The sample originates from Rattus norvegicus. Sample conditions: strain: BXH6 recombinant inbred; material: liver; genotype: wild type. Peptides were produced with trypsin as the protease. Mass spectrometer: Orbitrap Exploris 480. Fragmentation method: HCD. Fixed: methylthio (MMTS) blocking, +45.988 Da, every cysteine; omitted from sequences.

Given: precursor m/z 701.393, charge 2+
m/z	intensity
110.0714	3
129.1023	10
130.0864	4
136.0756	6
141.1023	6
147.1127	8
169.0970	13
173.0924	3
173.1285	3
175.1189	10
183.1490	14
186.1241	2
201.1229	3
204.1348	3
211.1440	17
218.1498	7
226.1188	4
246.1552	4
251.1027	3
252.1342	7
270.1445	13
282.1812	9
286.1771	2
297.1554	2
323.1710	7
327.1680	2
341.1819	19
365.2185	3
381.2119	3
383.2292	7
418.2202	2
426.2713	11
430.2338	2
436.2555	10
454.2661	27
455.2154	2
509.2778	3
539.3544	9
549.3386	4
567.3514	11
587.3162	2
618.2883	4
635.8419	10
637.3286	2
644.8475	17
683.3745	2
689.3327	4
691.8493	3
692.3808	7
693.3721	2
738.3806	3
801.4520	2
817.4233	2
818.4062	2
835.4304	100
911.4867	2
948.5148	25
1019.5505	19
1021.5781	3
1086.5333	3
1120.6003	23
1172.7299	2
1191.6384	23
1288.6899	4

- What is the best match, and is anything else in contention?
  LPATALPTQQYAK
ID confidence: very strong

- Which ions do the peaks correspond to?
  147.1127	y1
218.1498	y2
381.2119	y3
637.3286	y5
738.3806	y6
835.4304	y7
418.2202	y7^2+
948.5148	y8
1019.5505	y9
1120.6003	y10
1191.6384	y11
1288.6899	y12
644.8475	y12^2+
211.1440	b2
282.1812	b3
383.2292	b4
454.2661	b5
567.3514	b6
129.1023	y1-H2O
130.0864	y1-NH3
201.1229	y2-NH3
817.4233	y7-H2O
818.4062	y7-NH3
587.3162	y11-H2O^2+
635.8419	y12-H2O^2+
365.2185	b4-H2O
436.2555	b5-H2O
549.3386	b6-H2O
183.1490	a2
426.2713	a5
539.3544	a6
692.3808	p-H2O^2+
141.1023	int(PA-CO)
169.0970	int(PA)
173.0924	int(AT)
252.1342	int(PAT-H2O)
270.1445	int(PAT)
286.1771	int(TAL)
327.1680	int(PTQ)
341.1819	int(PATA)
618.2883	int(PTQQY)
136.0756	immonium Y

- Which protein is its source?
  AKT1 substrate 1 (Proline-rich) (Predicted), isoform CRA_e (Akt1s1_predicted, A6JAT0), residues 256 to 268; number of other genes with the same peptide: 1.

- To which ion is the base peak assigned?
  What appears at m/z 835.4304 is y7, namely the last 7 residues (PTQQYAK), charge 1+.